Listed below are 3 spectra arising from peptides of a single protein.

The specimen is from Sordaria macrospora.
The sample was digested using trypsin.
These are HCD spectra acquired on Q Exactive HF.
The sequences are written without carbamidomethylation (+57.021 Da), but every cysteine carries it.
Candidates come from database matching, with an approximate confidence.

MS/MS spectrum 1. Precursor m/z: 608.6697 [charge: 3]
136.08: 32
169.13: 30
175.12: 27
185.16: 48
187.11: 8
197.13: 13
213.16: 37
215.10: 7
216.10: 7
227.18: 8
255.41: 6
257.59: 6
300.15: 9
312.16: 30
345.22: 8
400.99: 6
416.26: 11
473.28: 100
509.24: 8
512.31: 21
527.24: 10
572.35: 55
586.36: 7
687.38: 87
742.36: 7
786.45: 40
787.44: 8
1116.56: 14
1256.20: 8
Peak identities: 175.12 -> y_1 +R; 345.22 -> y_3 +AV; 416.26 -> y_4 +A; 473.28 -> y_5 +G; 572.35 -> y_6 +V; 687.38 -> y_7 +D; 786.45 -> y_8 +V; 1116.56 -> y_11 +DSQ; 213.16 -> b_2 +VL; 512.31 -> b_5 +IGE; 185.16 -> a_2; 169.13 -> internal-PV-CO; 187.11 -> internal-VD-CO; 197.13 -> internal-PV; 215.10 -> internal-VD; 300.15 -> internal-IGE; 312.16 -> internal-PVD; 527.24 -> internal-PVDSQ
Top hit: VLIGEPVDSQVDVGAAVR, near certain, 99%

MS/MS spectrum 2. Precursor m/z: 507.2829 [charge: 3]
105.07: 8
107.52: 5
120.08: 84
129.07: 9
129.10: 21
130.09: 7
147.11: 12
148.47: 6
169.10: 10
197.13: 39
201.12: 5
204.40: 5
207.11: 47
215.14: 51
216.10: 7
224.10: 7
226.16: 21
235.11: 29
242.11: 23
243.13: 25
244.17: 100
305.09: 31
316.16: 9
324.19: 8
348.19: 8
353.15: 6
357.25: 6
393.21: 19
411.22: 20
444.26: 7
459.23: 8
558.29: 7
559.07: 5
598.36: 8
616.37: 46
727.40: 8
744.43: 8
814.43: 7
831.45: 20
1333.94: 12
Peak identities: 147.11 -> y_1 +K; 244.17 -> y_2 +P; 357.25 -> y_3 +L; 616.37 -> y_6 +GTT; 744.43 -> y_7 +Q; 831.45 -> y_8 +S; 243.13 -> b_2 +EI; 129.10 -> y_1-H2O; 130.09 -> y_1-NH3; 226.16 -> y_2-H2O; 598.36 -> y_6-H2O; 727.40 -> y_7-NH3; 814.43 -> y_8-NH3; 324.19 -> b_3-H2O; 411.22 -> b_4-H2O; 558.29 -> b_5-H2O; 215.14 -> a_2; 201.12 -> internal-LS; 207.11 -> internal-SF-CO; 216.10 -> internal-SQ; 235.11 -> internal-SF; 348.19 -> internal-SFL; 120.08 -> imm. F
Top hit: EIVSFLSQGTTLPK, near certain, 99%

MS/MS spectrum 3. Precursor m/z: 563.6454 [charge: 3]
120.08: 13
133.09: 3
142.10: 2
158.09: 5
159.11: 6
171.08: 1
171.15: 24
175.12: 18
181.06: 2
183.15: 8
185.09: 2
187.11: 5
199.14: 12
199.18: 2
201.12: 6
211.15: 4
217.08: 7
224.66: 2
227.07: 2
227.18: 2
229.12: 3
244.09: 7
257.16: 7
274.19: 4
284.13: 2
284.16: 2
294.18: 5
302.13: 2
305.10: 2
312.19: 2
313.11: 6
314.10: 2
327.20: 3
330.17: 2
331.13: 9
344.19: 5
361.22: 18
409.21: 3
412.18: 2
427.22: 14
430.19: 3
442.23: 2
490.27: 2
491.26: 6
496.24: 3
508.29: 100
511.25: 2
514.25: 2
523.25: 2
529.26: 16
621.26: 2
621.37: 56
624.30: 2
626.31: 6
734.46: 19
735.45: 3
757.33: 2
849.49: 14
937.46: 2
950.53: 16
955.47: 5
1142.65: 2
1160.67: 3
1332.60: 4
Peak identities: 175.12 -> y_1 +R; 274.19 -> y_2 +V; 361.22 -> y_3 +S; 508.29 -> y_4 +F; 621.37 -> y_5 +I; 734.46 -> y_6 +L; 849.49 -> y_7 +D; 950.53 -> y_8 +T; 1160.67 -> y_10 +PL; 199.14 -> b_2 +VV; 327.20 -> b_3 +Q; 442.23 -> b_4 +D; 529.26 -> b_5 +S; 626.31 -> b_6 +P; 955.47 -> b_9 +LTD; 158.09 -> y_1-NH3; 257.16 -> y_2-NH3; 344.19 -> y_3-NH3; 491.26 -> y_4-NH3; 1142.65 -> y_10-H2O; 511.25 -> b_5-H2O; 937.46 -> b_9-H2O; 171.15 -> a_2; 159.11 -> internal-SV-CO; 183.15 -> internal-PL-CO; 185.09 -> internal-SP; 187.11 -> internal-SV; 199.18 -> internal-LI-CO; 201.12 -> internal-DL-CO; 211.15 -> internal-PL; 217.08 -> internal-TD; 227.18 -> internal-LI; 229.12 -> internal-DL; 244.09 -> internal-QD; 294.18 -> internal-PLT-H2O; 312.19 -> internal-PLT; 313.11 -> internal-QDS-H2O; 330.17 -> internal-LTD; 331.13 -> internal-QDS; 427.22 -> internal-PLTD; 120.08 -> imm. F
Top hit: VVQDSPLTDLIFSVR, near certain, 99%

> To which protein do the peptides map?
Fumarylacetoacetase-like C-terminal domain-containing protein (SMACR_01852, A0A8S9A0D3).

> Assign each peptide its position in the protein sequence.
VLIGEPVDSQVDVGAAVR (18-35), VVQDSPLTDLIFSVR (216-230), EIVSFLSQGTTLPK (231-244).

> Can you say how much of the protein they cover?
In residues: 47 of 291, or 16%.